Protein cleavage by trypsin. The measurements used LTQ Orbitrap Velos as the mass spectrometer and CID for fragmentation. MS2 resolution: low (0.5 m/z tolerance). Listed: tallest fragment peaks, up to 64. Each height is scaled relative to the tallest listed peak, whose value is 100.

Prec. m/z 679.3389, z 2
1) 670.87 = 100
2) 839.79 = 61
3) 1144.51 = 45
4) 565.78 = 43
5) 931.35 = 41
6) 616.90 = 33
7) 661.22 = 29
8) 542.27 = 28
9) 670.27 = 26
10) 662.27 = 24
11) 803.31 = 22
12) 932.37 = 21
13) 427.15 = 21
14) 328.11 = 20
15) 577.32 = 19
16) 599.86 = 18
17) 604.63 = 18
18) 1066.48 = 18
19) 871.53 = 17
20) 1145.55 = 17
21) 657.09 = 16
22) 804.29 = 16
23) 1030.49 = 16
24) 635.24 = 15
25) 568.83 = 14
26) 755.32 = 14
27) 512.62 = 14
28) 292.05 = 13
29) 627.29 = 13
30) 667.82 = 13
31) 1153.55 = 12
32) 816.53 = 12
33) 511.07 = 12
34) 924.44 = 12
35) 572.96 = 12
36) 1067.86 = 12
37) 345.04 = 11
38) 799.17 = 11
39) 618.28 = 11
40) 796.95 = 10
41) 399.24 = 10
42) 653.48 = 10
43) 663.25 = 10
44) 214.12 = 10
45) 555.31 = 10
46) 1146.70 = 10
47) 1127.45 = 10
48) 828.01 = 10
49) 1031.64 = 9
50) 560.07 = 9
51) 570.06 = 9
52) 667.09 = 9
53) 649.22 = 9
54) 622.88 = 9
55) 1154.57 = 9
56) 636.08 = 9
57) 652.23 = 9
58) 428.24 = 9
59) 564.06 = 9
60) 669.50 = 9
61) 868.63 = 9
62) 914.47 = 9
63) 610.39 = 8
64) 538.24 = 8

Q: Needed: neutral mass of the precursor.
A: 1356.663 Da, found by subtracting 1.00728 from the m/z and multiplying the difference by 2.

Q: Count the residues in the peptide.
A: The peptide has 11 residues.

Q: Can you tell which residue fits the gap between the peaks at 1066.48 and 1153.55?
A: Between the peaks lies a gap of 87.07, matching serine (S), for which the residue mass is 87.03.

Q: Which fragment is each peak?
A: y2 +SW at 292.05 | y4 +HI at 542.27 | y6 +NF at 803.31 | y7 +Q at 931.35 | y8 +V at 1030.49 | y9 +N at 1144.51 | y9++ at 572.96 | b2 +NV at 214.12 | b3 +N at 328.11 | b4 +V at 427.15 | b5 +Q at 555.31 | b9 at 1066.48 | b10 +S at 1153.55 | y9-NH3 at 1127.45 | b5-NH3 at 538.24 | b6-NH3 at 652.23 | a4 at 399.24 | precursor-H2O++ at 670.27 | y7 iso1 at 932.37 | y8 iso1 at 1031.64 | y9 iso1 at 1145.55 | b10 iso1 at 1154.57

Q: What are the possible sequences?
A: NVNVQNFHISW, firm

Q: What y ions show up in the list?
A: y2, y4, y6, y7, y8 and y9.

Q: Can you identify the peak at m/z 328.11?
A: At m/z 328.11 the ion is b3, which denotes the first 3 residues (NVN), charge 1+.

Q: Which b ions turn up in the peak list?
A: b2, b3, b4, b5, b9 and b10.

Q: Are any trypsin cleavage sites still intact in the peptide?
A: No missed cleavages.